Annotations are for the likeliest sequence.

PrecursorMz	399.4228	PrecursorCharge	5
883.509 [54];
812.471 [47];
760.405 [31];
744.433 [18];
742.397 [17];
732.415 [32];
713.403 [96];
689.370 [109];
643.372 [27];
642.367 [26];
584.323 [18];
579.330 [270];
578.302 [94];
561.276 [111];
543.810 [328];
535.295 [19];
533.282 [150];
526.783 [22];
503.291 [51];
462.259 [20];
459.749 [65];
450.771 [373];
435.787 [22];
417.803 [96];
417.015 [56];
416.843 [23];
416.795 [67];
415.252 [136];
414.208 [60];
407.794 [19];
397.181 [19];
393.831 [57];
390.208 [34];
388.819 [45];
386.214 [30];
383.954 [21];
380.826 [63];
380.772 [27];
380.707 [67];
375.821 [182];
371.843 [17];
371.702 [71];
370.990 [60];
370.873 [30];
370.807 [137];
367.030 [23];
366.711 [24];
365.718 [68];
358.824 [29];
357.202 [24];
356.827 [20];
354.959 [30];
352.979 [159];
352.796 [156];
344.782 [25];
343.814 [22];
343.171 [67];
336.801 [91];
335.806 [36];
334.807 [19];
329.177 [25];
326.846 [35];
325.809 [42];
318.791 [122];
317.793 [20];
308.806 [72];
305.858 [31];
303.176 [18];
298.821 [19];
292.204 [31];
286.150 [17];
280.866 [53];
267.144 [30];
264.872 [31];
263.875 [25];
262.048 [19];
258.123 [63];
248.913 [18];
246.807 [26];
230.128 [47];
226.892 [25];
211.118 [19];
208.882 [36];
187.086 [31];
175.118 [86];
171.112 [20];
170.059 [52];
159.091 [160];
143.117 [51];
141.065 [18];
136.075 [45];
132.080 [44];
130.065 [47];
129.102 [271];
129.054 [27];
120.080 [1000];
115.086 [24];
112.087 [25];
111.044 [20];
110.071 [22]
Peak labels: 175.118 (y1 +R); 303.176 (y2 +Q); 390.208 (y3 +S); 503.291 (y4 +L); 365.718 (y6²⁺ +AR); 415.252 (y7²⁺ +V); 450.771 (y8²⁺ +A); 543.810 (y9²⁺ +W); 579.330 (y10²⁺ +A); 643.372 (y11²⁺ +K); 561.276 (b5); 535.295 (b14³⁺); 286.150 (y2-NH3); 642.367 (y5-NH3); 713.403 (y6-NH3); 357.202 (y6-NH3²⁺); 812.471 (y7-NH3); 883.509 (y8-NH3); 187.086 (b2-H2O); 533.282 (a5); 143.117 (int. AV-CO); 171.112 (int. AV); 230.128 (int. AW-CO); 258.123 (int. AW); 343.171 (int. GER); 386.214 (int. KAW); 414.208 (int. GERA); 112.087 (imm R-NH3); 120.080 (imm F); 159.091 (imm W)
Putative peptide: FGERAFKAWAVARLSQR
Estimated probability: 99%
Mods: none
Formula: C91H141N29O22
Calculated mass: 1992.0806 Da
Precursor error: -1.5 ppm
Share of listed intensity explained: 51%
Cleavages seen: 11 of 16
Protein: Albumin (ALB, P02768)
Residues: 230-246
Taxon: Homo sapiens
Observed mass: 1992.078 Da
Order taken from the database: F1-A5, A12-R13

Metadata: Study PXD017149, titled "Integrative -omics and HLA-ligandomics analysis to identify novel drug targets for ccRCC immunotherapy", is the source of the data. The biological source of the sample is Homo sapiens. Sample conditions: material: tumor tissue; clinical group: clear cell renal cell carcinoma; extract: HLA class II peptides (Tü39 and L243 immunoprecipitation). These peptides were analyzed without prior protease digestion. Spectra were recorded on LTQ Orbitrap using HCD fragmentation.